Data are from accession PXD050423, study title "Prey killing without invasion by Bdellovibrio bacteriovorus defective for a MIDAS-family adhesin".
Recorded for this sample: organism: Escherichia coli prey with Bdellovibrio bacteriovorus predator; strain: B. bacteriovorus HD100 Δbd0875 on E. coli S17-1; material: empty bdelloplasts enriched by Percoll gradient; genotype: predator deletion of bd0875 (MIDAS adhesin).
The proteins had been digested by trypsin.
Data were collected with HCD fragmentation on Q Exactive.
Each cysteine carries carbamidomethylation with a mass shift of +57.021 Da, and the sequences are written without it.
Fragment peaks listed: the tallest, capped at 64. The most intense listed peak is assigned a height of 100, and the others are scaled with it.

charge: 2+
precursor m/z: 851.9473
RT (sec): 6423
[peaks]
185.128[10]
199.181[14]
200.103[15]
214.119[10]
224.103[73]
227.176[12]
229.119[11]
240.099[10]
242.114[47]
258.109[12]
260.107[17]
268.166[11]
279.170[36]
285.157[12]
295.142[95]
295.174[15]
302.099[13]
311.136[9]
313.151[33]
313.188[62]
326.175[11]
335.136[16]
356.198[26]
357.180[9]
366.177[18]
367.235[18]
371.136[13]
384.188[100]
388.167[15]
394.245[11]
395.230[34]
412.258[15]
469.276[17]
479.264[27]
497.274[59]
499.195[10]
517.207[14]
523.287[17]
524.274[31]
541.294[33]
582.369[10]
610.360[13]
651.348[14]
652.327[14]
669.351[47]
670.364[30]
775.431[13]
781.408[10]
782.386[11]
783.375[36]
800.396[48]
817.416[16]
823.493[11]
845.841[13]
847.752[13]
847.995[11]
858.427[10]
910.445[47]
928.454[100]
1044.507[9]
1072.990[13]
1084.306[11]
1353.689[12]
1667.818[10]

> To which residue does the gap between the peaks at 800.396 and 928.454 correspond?
Delta = 128.058; match: glutamine (Q) (residue mass 128.059).

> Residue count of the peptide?
16 residues in total.

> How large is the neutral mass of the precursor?
1701.880 Da, found by subtracting 1.00728 from the m/z and multiplying the difference by 2.

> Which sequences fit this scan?
QALVEQMQPGSAALIF
Assignment confidence: 99%

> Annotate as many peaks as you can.
200.103: b2; 224.103: int PGS-18; 242.114: int PGS; 279.170: y2; 295.174: b3-18; 313.151: int PGSA; 313.188: b3; 384.188: int PGSAA; 388.167: int QMQ; 394.245: b4-18; 395.230: b4-17; 412.258: b4; 497.274: int PGSAAL; 517.207: int EQMQ; 523.287: b5-18; 524.274: b5-17; 541.294: b5; 651.348: b6-18; 652.327: b6-17; 669.351: b6; 775.431: y8; 782.386: b7-18; 783.375: b7-17; 800.396: b7; 910.445: b8-18; 928.454: b8

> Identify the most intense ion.
m/z 928.454 is b8: the first 8 residues (QALVEQMQ), charge 1+.

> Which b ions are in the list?
b2, b3, b4, b5, b6, b7 and b8.

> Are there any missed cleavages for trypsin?
No missed cleavages.